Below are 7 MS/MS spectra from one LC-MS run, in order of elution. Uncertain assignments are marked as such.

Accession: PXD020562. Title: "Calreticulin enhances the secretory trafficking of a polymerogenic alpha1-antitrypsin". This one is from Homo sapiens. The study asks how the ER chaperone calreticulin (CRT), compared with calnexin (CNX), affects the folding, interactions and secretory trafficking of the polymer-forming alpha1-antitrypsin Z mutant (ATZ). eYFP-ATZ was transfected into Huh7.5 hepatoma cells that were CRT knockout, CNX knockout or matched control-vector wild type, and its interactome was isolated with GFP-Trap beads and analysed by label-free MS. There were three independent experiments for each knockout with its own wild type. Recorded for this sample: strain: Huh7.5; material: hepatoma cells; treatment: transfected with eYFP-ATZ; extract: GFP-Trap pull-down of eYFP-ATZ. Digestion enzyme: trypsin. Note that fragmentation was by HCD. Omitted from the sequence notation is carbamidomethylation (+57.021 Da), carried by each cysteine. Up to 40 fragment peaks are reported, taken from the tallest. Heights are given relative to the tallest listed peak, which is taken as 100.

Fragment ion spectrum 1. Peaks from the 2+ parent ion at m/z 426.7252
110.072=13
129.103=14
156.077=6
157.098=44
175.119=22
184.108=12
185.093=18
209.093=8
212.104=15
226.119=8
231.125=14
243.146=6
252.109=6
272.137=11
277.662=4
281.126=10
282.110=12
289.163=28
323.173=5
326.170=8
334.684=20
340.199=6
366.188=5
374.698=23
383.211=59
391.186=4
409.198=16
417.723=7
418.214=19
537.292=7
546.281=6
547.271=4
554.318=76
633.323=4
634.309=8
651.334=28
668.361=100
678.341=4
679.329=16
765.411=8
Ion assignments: y1 at 175.119; y2 at 289.163; y4 at 554.318; y4^2 at 277.662; y5 at 668.361; y5^2 at 334.684; y6 at 765.411; y6^2 at 383.211; b2 at 185.093; b6 at 678.341; y2-NH3 at 272.137; y3-NH3 at 409.198; y4-NH3 at 537.292; y5-NH3 at 651.334; y5-NH3^2 at 326.170; y6-NH3^2 at 374.698; b3-H2O at 281.126; b3-NH3 at 282.110; b5-H2O at 546.281; a2 at 157.098; p-H2O^2 at 417.723; p-NH3^2 at 418.214; internal-PN-CO at 184.108; internal-PN at 212.104; internal-NK at 243.146; internal-HN at 252.109; internal-PNK at 340.199; immonium H at 110.072
Potential peptides: {"SPNKHNR": "confident"}

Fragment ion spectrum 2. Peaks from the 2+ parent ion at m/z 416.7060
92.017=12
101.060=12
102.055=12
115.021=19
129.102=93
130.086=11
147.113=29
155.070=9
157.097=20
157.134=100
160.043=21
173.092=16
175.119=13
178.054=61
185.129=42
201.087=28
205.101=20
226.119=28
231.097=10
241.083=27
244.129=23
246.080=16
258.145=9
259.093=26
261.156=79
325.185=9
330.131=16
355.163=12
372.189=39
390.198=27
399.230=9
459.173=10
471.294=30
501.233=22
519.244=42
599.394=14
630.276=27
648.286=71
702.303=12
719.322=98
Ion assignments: y1 at 147.113; y2 at 261.156; y3 at 390.198; y4 at 519.244; y5 at 648.286; y6 at 719.322; b2 at 185.129; y1-H2O at 129.102; y1-NH3 at 130.086; y2-NH3 at 244.129; y3-H2O at 372.189; y4-H2O at 501.233; y5-H2O at 630.276; y6-NH3 at 702.303; a2 at 157.134; internal-AE-CO at 173.092; internal-AE at 201.087; internal-EE-CO at 231.097; internal-EE-H2O at 241.083; internal-EE at 259.093; internal-AEE at 330.131; internal-AEEE at 459.173; immonium E at 102.055
Potential peptides: {"LAEEENK": "confident"}

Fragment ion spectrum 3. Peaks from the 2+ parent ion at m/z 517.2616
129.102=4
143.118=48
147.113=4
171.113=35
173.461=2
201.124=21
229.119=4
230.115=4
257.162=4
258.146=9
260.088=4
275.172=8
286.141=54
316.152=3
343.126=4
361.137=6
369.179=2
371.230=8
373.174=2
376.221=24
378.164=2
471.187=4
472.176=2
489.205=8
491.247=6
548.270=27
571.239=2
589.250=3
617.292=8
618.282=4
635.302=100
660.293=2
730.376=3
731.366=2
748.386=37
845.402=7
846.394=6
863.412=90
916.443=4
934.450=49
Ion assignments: y1 at 147.113; y2 at 275.172; y3 at 376.221; y4 at 491.247; y5 at 548.270; y6 at 635.302; y7 at 748.386; y8 at 863.412; y9 at 934.450; b2 at 171.113; b3 at 286.141; y1-H2O at 129.102; y2-H2O at 257.162; y6-H2O at 617.292; y7-H2O at 730.376; y7-NH3 at 731.366; y8-H2O at 845.402; y8-NH3 at 846.394; y9-H2O at 916.443; a2 at 143.118; a3 at 258.146; internal-IS at 201.124; internal-DI at 229.119; internal-TQ at 230.115; internal-SGD at 260.088; internal-DIS at 316.152; internal-SGDT at 361.137; internal-DISG at 373.174
Potential peptides: {"VADISGDTQK": "confident"}

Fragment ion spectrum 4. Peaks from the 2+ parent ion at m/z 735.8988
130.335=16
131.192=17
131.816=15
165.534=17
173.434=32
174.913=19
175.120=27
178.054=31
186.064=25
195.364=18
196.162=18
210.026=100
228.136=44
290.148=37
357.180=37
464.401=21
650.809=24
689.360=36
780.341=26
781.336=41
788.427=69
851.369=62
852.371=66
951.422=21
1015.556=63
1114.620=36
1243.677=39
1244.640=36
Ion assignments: y1 at 175.120; y2 at 290.148; y6 at 689.360; y7 at 788.427; y9 at 1015.556; y10 at 1114.620; y11 at 1243.677; b2 at 228.136; b3 at 357.180
Potential peptides: {"VQEVQVVGVKDDR": "confident"}

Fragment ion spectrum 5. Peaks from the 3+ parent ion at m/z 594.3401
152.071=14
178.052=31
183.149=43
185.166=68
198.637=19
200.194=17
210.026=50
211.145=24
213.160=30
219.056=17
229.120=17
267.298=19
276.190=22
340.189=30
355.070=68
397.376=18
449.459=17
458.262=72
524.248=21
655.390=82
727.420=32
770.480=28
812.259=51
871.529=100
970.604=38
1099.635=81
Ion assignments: y4 at 458.262; y7 at 770.480; y8 at 871.529; y9 at 970.604; y10 at 1099.635; y12^2 at 655.390; y14^2 at 727.420; b2 at 213.160; a2 at 185.166; internal-PI-CO at 183.149; internal-PI at 211.145; internal-LD at 229.120; internal-PIE at 340.189
Potential peptides: {"VLDGSPIEVTLAKPVDK": "confident"}

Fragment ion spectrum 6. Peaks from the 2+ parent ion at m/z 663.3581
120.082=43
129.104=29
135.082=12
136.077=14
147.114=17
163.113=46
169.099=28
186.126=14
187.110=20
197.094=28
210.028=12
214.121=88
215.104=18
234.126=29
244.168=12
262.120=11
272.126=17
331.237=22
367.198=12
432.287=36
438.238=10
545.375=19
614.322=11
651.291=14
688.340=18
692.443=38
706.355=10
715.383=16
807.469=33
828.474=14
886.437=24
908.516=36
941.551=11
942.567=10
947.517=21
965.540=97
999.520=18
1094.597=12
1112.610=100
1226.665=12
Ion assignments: y1 at 147.114; y3 at 331.237; y4 at 432.287; y5 at 545.375; y6 at 692.443; y7 at 807.469; y8 at 908.516; y9 at 965.540; y10 at 1112.610; y11 at 1226.665; b2 at 214.121; y1-H2O at 129.104; y10-H2O at 1094.597; b2-NH3 at 197.094; a2 at 186.126; internal-NF-CO at 234.126; internal-NF at 262.120; immonium F at 120.082
Potential peptides: {"VNFGTDFLTAIK": "confident"}

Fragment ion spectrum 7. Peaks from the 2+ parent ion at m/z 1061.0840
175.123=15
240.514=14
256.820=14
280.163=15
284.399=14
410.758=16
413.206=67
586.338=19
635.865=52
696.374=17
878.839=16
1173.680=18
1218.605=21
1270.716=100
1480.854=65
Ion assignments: y10 at 1173.680; y11 at 1270.716; y11^2 at 635.865; y13 at 1480.854; b4 at 413.206
Potential peptides: {"DLPSLDPLPPYILAEAQLR": "tentative"}